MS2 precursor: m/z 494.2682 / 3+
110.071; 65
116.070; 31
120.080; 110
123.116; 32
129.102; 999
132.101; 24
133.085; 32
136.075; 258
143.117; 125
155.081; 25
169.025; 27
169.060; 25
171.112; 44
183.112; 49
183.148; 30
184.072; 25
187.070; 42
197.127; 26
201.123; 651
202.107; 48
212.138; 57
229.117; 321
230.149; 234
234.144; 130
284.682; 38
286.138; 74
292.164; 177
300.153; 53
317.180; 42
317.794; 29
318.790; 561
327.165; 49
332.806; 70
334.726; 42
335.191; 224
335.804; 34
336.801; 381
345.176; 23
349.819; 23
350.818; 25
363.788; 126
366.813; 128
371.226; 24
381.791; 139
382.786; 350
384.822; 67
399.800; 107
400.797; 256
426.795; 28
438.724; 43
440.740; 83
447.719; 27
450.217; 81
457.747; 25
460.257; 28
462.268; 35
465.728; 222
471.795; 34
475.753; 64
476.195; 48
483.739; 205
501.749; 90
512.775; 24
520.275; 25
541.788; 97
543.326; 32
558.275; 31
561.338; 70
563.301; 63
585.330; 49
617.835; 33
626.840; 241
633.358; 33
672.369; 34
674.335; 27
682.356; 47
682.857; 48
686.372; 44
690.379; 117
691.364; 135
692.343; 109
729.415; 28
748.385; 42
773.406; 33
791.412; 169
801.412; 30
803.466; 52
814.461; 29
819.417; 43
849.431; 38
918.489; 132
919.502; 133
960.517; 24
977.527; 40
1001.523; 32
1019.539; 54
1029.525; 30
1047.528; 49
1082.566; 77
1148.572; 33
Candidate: VEGIYKVEIDTKS (0.65); alternatively VEGLYKVELDTKS (0.30)
These differ only by I and L, which have the same mass.
Neutral mass: 1479.783 Da
Fragment annotation (best match): 136.075 [imm Y], 201.123 [a2], 229.117 [b2], 234.144 [y2], 286.138 [b3], 300.153 [int EGI], 317.180 [y3-H2O], 327.165 [int DTK-H2O], 335.191 [y3], 345.176 [int DTK], 450.217 [y4], 460.257 [y8++], 462.268 [int GIYK], 520.275 [int YKVE], 541.788 [y9++], 563.301 [y5], 617.835 [y11-H2O++], 626.840 [y11++], 672.369 [b6-H2O], 674.335 [y6-H2O], 682.356 [y12-H2O++], 682.857 [y12-H2O++ isotope], 690.379 [b6], 691.364 [y12++], 692.343 [y6], 773.406 [y7-H2O], 791.412 [y7], 918.489 [b8], 919.502 [y8], 1082.566 [y9]

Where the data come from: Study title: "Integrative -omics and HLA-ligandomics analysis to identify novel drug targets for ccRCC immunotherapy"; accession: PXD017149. The analysed material came from Homo sapiens. The sample: material: tumor tissue; clinical group: clear cell renal cell carcinoma; extract: HLA class II peptides (Tü39 and L243 immunoprecipitation). No protease digestion was performed before the peptides were measured. Spectra were acquired by HCD fragmentation; the instrument was LTQ Orbitrap.